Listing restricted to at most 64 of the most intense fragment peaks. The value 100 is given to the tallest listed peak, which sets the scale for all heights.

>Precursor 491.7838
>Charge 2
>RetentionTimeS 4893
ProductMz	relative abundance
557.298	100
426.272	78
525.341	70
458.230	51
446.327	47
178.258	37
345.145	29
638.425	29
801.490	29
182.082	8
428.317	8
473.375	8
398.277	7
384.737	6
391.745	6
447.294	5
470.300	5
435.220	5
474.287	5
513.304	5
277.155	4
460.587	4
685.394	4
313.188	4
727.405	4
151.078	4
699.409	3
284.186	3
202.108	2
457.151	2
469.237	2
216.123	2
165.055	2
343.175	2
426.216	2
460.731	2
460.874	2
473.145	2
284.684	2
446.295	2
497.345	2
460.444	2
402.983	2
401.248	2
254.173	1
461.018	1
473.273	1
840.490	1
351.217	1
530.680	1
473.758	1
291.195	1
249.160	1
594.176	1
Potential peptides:
  AAIGLVIYY (99%)
PTMs: none
Chemical formula: C49H75N9O12
Calculated monoisotopic mass: 981.5535 Da
Precursor mass error: -0.5 ppm
Matched intensity: 68%
Backbone bonds with an ion: 7 of 8
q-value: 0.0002
Protein match: Translocon-associated protein subunit delta (SSR4, P51571)
Taxon: Homo sapiens
Fragment matches: 557.298 [y4], 426.272 [b5], 525.341 [b6], 458.230 [y3], 345.145 [y2], 638.425 [b7], 801.490 [b8], 182.082 [y1], 398.277 [a5], 277.155 [internal IY], 313.188 [b4], 727.405 [y6], 497.345 [a6], 840.490 [y7], 249.160 [internal IY-28]

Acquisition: The sample material stems from Homo sapiens. Sample conditions: material: brain tumor tissue; clinical group: medulloblastoma; extract: HLA class I immunoprecipitation (W6/32). Which protease was used? None; the peptides were measured undigested. Acquired on Orbitrap Fusion Lumos with CID.